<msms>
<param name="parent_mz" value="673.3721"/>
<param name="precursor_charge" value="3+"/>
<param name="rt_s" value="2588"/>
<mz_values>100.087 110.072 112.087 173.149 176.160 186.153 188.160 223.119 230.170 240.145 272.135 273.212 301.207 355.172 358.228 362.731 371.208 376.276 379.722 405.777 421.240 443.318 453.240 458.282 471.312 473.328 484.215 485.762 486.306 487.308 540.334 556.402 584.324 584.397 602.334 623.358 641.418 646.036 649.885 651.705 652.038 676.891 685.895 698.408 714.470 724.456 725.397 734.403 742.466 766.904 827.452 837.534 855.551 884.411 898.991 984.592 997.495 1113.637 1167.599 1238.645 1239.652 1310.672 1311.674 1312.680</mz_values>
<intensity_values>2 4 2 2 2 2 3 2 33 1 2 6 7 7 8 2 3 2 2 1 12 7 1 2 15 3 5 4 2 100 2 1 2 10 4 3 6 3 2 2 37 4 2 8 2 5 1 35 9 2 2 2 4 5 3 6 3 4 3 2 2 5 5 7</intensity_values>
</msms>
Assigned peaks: {"imm. R-NH3": 112.087, "cleaved tag": 230.170, "internal-RD": 272.135, "a1": 273.212, "b1": 301.207, "b2": 358.228, "y4-NH3 2+": 371.208, "y1": 376.276, "y4 2+": 379.722, "y5-CH4SO 2+": 421.240, "a3": 443.318, "y5 2+": 453.240, "b3": 471.312, "y2": 487.308, "a4": 556.402, "y3-H2O": 584.324, "b4": 584.397, "y3": 602.334, "b5": 641.418, "prec-CH4SO 3+": 652.038, "a6": 714.470, "b6-H2O": 724.456, "b6": 742.466, "b7-H2O": 837.534, "b7": 855.551, "b8": 984.592, "b9": 1113.637}
First choice: [TMT6plex]-AGLLGTLEEM[Oxidation]RDE[Dehydrated]K[TMT6plex]
ID confidence: 0.75
Other contenders: [TMT6plex]-AGLLGTLEEM[Oxidation]RD[Dehydrated]EK[TMT6plex], 0.15
Too few site-determining ions to place the modification firmly.
From protein: Myosin-4 (Myh4, Q5SX39) | Location: 771-784 | Protein's organism: Mus musculus | Measured neutral mass: 2017.094 Da

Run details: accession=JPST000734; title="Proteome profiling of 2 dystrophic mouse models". Source organism: Mus musculus. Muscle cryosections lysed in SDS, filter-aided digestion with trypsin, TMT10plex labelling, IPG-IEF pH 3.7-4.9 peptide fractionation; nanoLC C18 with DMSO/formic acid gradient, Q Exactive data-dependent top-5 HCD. Sample conditions: strain: C57BL/6 background; material: tibialis anterior muscle; health: mixed: healthy and Duchenne muscular dystrophy models; multiplexed genotypes: wild type, mdx, mdx52 (3 mice each); fraction: IEF fraction 59. For digestion, trypsin was used. MS/MS on Q Exactive, fragmentation by HCD.